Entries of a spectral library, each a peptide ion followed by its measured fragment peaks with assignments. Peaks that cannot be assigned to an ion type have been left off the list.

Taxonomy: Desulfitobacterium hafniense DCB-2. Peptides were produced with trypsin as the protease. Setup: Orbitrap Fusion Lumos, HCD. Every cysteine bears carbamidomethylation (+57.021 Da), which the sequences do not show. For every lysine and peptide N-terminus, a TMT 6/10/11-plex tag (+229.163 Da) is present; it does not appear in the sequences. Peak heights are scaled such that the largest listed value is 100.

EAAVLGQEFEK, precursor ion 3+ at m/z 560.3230
101.072 3 Q immonium
102.056 3 E immonium
120.082 15 F immonium
171.114 3 internal AV
186.089 10 internal GQ
230.172 14 tag ion
249.126 5 internal EF-CO
258.111 3 internal QE
277.121 2 internal EF
299.174 3 internal LGQ
315.133 3 internal GQE
331.221 2 a1
359.217 8 b1
376.280 41 y1
402.259 3 a2
430.255 17 b2
446.247 2 y5-H2O++
473.297 7 a3
487.313 9 y2-H2O
501.292 73 b3
505.324 44 y2
572.367 11 a4
600.362 100 b4
652.394 38 y3
685.452 2 a5
713.447 26 b5
763.427 6 y4-H2O
770.469 14 b6
781.437 14 y4
898.529 5 b7
966.519 3 y6
1027.573 2 b8
Match probability: 0.99

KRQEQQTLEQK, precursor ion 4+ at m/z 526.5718
102.056 9 E immonium
230.172 36 tag ion
334.217 12 b4+++
376.279 79 y1
376.904 12 b5+++
419.591 54 b6+++
453.274 51 b7+++
487.312 45 y2-NH3
492.309 14 b4-NH3++
500.823 24 b4++
504.338 83 y2
556.339 16 b5-NH3++
564.852 33 b5++
615.374 34 y3-H2O
620.369 13 b6-NH3++
628.882 52 b6++
633.381 100 y3
670.401 33 b7-H2O++
679.406 53 b7++
735.949 13 b8++
736.450 15 b8++ M+1
746.466 24 y4
800.470 11 b9++
800.972 14 b9++ M+1
Match probability: 0.99